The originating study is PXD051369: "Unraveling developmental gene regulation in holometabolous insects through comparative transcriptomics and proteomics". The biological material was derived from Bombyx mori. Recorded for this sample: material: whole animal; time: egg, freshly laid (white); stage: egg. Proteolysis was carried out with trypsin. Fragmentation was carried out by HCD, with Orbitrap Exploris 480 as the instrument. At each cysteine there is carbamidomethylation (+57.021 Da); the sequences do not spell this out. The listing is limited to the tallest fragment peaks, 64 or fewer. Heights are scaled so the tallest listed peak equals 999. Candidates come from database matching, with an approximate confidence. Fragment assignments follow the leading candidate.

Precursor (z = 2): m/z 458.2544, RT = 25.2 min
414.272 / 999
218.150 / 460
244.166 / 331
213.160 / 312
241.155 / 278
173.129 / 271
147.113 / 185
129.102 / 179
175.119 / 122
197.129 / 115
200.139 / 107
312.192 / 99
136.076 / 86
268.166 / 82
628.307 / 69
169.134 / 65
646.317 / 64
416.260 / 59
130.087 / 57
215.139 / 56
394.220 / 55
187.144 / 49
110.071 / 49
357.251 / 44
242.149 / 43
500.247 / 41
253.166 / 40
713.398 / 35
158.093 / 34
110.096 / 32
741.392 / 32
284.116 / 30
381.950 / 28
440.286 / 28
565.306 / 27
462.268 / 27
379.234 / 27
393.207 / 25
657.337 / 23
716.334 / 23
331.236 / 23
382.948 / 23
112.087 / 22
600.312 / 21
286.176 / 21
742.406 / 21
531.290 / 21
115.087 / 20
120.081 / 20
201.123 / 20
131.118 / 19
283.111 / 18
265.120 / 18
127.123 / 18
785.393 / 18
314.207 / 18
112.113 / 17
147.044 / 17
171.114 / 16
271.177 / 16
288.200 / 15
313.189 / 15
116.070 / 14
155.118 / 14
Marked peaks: 175.119 [y(1) +R], 288.200 [y(2) +I], 416.260 [y(4) +GA], 531.290 [y(5) +D], 646.317 [y(6) +D], 500.247 [b(4)], 628.307 [b(6) +GA], 741.392 [b(7) +I], 158.093 [y(1)-NH3], 271.177 [y(2)-NH3], 785.393 [y(7)-NH3], 253.166 [b(2)-NH3], 600.312 [a(6)], 713.398 [a(7)], 112.087 [imm. R-NH3]
Suggested sequence: LRDDGAIR
Confidence: 0.90
Mods: none
Formula: C37H66N14O13
Stretches of unproven order: L1-R2, G5-A6